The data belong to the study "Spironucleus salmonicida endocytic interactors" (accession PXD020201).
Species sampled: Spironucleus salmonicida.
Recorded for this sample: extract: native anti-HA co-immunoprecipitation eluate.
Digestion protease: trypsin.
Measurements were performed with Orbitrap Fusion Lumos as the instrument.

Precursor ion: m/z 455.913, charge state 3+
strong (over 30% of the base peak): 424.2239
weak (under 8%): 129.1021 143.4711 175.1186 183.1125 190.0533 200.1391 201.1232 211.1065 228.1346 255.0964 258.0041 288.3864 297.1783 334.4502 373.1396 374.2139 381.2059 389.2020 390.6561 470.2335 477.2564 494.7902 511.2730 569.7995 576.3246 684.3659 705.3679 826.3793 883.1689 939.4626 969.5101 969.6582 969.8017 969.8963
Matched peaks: y1 +R at 175.12, y3 +AQ at 374.21, y4 +H at 511.27, y7 +EAD at 826.38, y8 +I at 939.46, y8++ at 470.23, y10++ +AK at 569.80, b2 +NL at 228.13, b2-NH3 at 211.11, a2 at 200.14
Top hit: NLAKIEADHAQR
Posterior probability: 99%
Next best: none close
Monoisotopic mass: 1364.7161 Da; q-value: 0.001; Measured neutral mass: 1364.717 Da; Residues whose order the peaks leave open: N1-L2, A3-K4, E6-D8, A10-Q11